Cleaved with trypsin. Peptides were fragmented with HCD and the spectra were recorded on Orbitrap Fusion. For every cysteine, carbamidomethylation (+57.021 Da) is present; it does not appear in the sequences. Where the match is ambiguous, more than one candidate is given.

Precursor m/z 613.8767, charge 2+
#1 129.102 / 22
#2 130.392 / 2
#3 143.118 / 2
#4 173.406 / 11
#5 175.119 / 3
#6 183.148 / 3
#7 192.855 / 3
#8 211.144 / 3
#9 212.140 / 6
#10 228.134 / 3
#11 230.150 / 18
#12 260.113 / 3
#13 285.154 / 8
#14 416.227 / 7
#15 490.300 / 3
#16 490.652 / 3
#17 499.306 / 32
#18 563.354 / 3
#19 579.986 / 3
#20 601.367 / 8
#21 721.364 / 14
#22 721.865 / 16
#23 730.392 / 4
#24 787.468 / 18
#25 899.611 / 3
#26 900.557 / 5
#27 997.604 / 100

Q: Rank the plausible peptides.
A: TKPLSVIALER
Reliability: 99%

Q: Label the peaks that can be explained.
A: 175.12 y1; 601.37 y5; 787.47 y7; 900.56 y8; 997.60 y9; 499.31 y9++; 563.35 y10++; 230.15 b2; 490.30 y9-H2O++; 212.14 b2-H2O; 183.15 int(PL-CO); 211.14 int(PL)

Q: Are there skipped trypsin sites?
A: Count: 0.